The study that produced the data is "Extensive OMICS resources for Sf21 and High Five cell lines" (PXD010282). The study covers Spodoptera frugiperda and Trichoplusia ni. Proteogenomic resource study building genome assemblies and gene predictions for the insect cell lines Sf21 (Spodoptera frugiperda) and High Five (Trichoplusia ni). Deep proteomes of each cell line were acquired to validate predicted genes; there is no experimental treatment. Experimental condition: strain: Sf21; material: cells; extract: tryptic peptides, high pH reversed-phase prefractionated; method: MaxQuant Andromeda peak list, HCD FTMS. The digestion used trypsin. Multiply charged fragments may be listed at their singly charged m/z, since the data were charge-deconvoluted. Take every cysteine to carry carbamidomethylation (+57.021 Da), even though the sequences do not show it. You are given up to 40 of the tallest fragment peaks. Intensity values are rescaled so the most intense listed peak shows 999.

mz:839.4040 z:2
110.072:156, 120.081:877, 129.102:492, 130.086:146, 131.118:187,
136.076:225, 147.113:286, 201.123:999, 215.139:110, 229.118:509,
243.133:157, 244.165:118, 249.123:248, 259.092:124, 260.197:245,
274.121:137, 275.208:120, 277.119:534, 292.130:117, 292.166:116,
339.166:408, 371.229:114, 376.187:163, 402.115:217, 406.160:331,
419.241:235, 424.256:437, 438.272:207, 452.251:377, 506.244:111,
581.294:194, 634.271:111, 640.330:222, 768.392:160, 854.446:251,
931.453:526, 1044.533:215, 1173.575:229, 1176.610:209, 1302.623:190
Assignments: y1 +K 147.113; y2 +K 275.208; y3 +Y 438.272; y5 +SD 640.330; y6 +Q 768.392; y7 +Y 931.453; y8 +I 1044.533; y9 +E 1173.575; y10 +E 1302.623; b2 +DI 229.118; b3 +F 376.187; b5 +EE 634.271; y1-H2O 129.102; y1-NH3 130.086; a2 201.123; EI-CO internal 215.139; EI internal 243.133; FE-CO internal 249.123; EE internal 259.092; FE internal 277.119; YQ internal 292.130; YK internal 292.166; FEE internal 406.160; immonium F 120.081; immonium Y 136.076
Candidate: DIFEEIYQSDYKK (confidence 99%)
Formula: C77H112N16O26; Theoretical neutral mass: 1676.7934 Da; Precursor error: +0.0 ppm; Explained intensity: 69%; Cleavages seen: 10 of 12; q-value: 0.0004